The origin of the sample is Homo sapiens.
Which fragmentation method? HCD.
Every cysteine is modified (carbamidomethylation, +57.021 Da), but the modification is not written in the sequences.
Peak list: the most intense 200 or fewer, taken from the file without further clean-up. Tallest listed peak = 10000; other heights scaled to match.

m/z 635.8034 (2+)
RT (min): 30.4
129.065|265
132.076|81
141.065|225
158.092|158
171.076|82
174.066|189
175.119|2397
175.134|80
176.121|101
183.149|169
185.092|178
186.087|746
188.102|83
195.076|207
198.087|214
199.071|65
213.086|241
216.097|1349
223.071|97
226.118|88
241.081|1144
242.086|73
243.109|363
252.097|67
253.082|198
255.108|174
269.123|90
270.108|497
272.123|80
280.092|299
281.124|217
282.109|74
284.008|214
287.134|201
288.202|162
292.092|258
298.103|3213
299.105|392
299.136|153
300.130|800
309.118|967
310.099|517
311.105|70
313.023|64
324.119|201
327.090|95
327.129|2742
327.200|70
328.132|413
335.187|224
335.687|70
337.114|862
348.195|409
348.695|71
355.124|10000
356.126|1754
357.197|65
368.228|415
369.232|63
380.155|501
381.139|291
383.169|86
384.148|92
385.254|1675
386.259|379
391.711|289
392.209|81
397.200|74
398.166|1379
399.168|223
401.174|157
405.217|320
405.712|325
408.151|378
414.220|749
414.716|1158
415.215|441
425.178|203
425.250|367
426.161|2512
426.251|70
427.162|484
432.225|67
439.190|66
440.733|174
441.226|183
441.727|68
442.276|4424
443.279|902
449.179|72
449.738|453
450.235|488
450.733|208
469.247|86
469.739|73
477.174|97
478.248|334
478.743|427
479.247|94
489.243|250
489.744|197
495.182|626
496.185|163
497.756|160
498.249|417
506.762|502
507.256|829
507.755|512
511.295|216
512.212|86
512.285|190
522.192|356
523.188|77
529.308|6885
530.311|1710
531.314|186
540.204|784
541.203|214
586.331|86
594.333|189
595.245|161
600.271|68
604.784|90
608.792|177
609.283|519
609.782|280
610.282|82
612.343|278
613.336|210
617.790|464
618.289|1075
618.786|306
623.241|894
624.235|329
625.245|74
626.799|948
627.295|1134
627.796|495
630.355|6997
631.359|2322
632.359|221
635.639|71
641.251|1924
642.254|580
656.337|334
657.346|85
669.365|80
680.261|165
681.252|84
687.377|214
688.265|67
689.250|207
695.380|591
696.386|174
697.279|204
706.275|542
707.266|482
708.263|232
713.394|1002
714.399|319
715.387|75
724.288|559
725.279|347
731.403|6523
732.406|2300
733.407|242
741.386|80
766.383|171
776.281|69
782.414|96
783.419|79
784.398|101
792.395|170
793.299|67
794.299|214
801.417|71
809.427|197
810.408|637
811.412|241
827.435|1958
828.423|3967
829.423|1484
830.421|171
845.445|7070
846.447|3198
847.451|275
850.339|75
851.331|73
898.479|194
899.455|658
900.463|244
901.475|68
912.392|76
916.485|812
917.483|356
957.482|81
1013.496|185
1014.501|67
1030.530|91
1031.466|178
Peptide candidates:
1. (-17.03)-QEGGANTTSGPIR - high
Elemental formula: C51H83N17O21
Error: -2.1 ppm
Matched intensity: 83%
Bonds covered: 11 of 12
Protein: CD44 antigen (CD44, P16070)
Species: Homo sapiens
Observed mass: 1269.592 Da
Order taken from the database: Q1-E2
Explained peaks: int. GA 129.065, y1-NH3+ 158.092, y1+ 175.119, y1+ 13C 176.121, int. AN 186.087, int. NT-CO 188.102, int. NT-H2O 198.087, a2+ 213.086, int. NT 216.097, b2-H2O+ 223.071, b2+ 241.081, b2+ 13C 242.086, int. GAN 243.109, int. ANT-H2O 269.123, a3+ 270.108, b3-H2O+ 280.092, int. ANT 287.134, y2+ 288.202, b3+ 298.103, b3+ 13C 299.105, int. GGAN 300.130, a4+ 327.129, a4+ 13C 328.132, b4-H2O+ 337.114, b4+ 355.124, b4+ 13C 356.126, y7-H2O++ 357.197, y3-NH3+ 368.228, y3-NH3+ 13C 369.232, y3+ 385.254, y3+ 13C 386.259, a5+ 398.166, a5+ 13C 399.168, b5-H2O+ 408.151, y8-H2O++ 414.220, y8-NH3++ 414.716, y8-NH3++ 13C 415.215, y4-NH3+ 425.250, b5+ 426.161, y4-NH3+ 13C 426.251, b5+ 13C 427.162, y4+ 442.276, y4+ 13C 443.279, y9-H2O++ 449.738, y9-NH3++ 450.235, y9-NH3++ 13C 450.733, y10-H2O++ 478.248, y10-NH3++ 478.743, y10-NH3++ 13C 479.247, y11-H2O++ 506.762, y11-NH3++ 507.256, y11-NH3++ 13C 507.755, y5-H2O+ 511.295, a6+ 512.212, y5-NH3+ 512.285, b6-H2O+ 522.192, y5+ 529.308, y5+ 13C 530.311, y5+ 13C2 531.314, b6+ 540.204, b6+ 13C 541.203, y6-H2O+ 612.343, b7-H2O+ 623.241, precursor-H2O++ 626.799, precursor-NH3++ 627.295, precursor-NH3++ 13C 627.796, y6+ 630.355, y6+ 13C 631.359, y6+ 13C2 632.359, b7+ 641.251, b7+ 13C 642.254, y7-H2O+ 713.394, y7-H2O+ 13C 714.399, b8-H2O+ 724.288, b8-NH3+ 725.279, y7+ 731.403, y7+ 13C 732.406, y7+ 13C2 733.407, y8-H2O+ 827.435, y8-NH3+ 828.423, y8-NH3+ 13C 829.423, y8-NH3+ 13C2 830.421, y8+ 845.445, y8+ 13C 846.447, y8+ 13C2 847.451, y9-H2O+ 898.479, y9-NH3+ 899.455, y9-NH3+ 13C 900.463, y9+ 916.485, y9+ 13C 917.483, y11-NH3+ 1013.496, y11-NH3+ 13C 1014.501, y11+ 1030.530